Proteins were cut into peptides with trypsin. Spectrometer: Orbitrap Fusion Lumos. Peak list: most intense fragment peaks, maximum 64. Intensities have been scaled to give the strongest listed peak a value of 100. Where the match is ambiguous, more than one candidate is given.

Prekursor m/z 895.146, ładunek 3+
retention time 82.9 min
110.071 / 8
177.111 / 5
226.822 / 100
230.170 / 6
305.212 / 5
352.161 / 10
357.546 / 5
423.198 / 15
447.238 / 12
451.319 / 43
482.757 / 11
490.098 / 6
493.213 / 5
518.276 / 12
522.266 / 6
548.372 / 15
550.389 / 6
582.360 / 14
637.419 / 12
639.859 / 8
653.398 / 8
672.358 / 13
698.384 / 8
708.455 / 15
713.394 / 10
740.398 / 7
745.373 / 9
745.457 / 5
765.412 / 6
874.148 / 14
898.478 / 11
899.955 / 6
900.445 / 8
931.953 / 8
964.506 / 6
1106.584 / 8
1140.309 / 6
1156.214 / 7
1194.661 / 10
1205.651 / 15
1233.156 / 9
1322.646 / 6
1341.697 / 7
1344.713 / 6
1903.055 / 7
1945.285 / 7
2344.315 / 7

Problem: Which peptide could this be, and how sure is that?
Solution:
1. [TMTpro]-AM[Oxidation]IEAGAAAVHFEDQ[Deamidated]LASVK[TMTpro] [strong, 90%]

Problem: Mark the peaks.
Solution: immonium H 110.071 | whole tag 305.212 | y1 451.319 | y2 550.389 | y3 637.419 | y4 708.455 | b4 765.412 | b15++ 931.953 | b7 964.506 | b9 1106.584 | y8 1194.661 | b10 1205.651

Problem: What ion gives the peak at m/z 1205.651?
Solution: m/z 1205.651 is b10: the first 10 residues (AMIEAGAAAV), charge 1+.